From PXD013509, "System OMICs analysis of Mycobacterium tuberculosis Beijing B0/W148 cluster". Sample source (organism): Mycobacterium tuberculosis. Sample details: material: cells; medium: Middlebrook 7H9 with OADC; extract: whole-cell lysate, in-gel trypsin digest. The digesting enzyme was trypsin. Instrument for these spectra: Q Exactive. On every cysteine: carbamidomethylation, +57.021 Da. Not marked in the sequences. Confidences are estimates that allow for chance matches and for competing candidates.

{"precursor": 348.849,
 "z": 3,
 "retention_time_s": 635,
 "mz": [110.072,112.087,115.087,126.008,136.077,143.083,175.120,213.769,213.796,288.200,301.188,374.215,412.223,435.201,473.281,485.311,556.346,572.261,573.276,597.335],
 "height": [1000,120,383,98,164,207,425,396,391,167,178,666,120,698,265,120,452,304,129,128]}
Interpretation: RYDHVAQR (confidence 99%)
Mods: none
Theoretical neutral mass: 1043.5261 Da
Explained intensity: 57%
Cleavages seen: 4 of 7
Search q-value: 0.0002
Precursor neutral mass: 1043.525 Da
Assignments: 110.072 [imm(H)] | 435.201 [b3] | 374.215 [y3] | 175.120 [y1] | 572.261 [b4] | 473.281 [y4] | 136.077 [imm(Y)] | 112.087 [imm(R-NH3)]